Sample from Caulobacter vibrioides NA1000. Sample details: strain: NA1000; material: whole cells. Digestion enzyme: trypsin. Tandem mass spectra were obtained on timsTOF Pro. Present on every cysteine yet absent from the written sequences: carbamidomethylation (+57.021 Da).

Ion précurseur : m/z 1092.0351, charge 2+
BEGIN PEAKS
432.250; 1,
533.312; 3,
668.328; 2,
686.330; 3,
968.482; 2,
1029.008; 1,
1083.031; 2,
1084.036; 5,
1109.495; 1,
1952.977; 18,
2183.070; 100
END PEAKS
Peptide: ETPGTTVLLYDQTCATEKR
Conf.: about even, 60%
Observed mass: 2182.056 Da
Assignments: 432.250 [y3], 533.312 [y4], 668.328 [b7-H2O], 686.330 [b7], 968.482 [y17-NH3++], 1083.031 [parent-H2O++], 1952.977 [y17], 2183.070 [parent]